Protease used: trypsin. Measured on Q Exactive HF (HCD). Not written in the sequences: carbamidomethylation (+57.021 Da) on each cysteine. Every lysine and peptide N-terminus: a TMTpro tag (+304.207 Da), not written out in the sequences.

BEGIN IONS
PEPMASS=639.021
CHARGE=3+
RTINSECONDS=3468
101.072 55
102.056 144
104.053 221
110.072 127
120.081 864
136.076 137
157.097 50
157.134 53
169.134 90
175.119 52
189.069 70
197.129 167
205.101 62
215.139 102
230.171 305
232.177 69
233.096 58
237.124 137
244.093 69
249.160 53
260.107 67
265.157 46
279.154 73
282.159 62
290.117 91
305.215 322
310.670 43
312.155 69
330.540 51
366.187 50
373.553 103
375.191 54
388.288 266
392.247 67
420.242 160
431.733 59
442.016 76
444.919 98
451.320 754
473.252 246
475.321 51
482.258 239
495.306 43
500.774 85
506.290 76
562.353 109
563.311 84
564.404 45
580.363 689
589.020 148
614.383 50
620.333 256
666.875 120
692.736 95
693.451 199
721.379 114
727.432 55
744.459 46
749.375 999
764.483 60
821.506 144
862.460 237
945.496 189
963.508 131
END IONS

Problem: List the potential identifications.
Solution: SNGGELTMGAIEK
Match confidence: 0.99

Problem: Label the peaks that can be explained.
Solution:
* 451.32 = y1
* 580.36 = y2
* 693.45 = y3
* 764.48 = y4
* 821.51 = y5
* 392.25 = b1
* 506.29 = b2
* 563.31 = b3
* 620.33 = b4
* 749.38 = b5
* 862.46 = b6
* 963.51 = b7
* 562.35 = y2-H2O
* 945.50 = b7-H2O
* 721.38 = a5
* 189.07 = internal MG
* 197.13 = internal LT-H2O
* 205.10 = internal TM-CO
* 215.14 = internal LT
* 233.10 = internal TM
* 244.09 = internal GGE
* 260.11 = internal MGA
* 290.12 = internal TMG
* 102.06 = Imm-E
* 104.05 = Imm-M
* 305.22 = whole tag

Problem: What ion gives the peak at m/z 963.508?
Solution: mz=963.508; ion=b7; description=the first 7 residues (SNGGELT), charge 1+

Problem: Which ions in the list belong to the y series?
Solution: y1, y2, y3, y4 and y5.

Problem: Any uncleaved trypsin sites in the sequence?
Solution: No, none.

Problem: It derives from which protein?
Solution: Allene oxide synthase, chloroplastic (CYP74A, Q96242), residues 358 to 370 (not unique: other genes encoding it, 3).